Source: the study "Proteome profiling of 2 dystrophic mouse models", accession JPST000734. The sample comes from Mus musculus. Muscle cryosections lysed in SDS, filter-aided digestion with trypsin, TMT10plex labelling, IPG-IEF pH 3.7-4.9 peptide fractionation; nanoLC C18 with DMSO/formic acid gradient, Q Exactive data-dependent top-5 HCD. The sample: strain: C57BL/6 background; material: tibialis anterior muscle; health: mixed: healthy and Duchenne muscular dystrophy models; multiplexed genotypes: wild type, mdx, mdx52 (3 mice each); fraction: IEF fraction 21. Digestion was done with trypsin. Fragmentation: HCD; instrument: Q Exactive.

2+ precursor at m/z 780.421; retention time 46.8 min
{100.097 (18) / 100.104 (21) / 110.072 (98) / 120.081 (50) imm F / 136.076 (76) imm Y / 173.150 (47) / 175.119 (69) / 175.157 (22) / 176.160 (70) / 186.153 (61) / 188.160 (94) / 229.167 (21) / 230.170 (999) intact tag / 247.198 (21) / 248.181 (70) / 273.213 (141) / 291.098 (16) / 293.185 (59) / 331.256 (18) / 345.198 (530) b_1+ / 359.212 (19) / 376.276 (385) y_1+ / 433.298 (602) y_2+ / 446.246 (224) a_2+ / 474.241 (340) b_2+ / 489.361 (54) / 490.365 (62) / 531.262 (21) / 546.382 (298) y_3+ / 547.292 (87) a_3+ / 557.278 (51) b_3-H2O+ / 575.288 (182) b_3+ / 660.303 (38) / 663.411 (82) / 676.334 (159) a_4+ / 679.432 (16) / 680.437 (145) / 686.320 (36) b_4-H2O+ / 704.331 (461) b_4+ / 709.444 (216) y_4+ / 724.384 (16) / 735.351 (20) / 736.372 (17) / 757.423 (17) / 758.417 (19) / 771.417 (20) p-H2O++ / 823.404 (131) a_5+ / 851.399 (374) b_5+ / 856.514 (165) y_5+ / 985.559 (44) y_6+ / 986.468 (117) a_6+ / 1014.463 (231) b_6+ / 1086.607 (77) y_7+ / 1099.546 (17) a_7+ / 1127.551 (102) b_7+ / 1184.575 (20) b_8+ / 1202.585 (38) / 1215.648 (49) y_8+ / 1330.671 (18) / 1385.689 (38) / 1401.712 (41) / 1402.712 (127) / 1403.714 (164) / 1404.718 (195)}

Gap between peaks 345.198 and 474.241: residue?
Taking the difference yields 129.043, in agreement with glutamate (E), residue mass 129.043.

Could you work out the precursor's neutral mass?
With 1.00728 as the proton mass, (m/z − 1.00728) × 2 = 1558.827 Da.

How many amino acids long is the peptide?
Length: 9 residues.

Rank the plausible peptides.
(tmt)-DETEFYLGK(tmt) 99%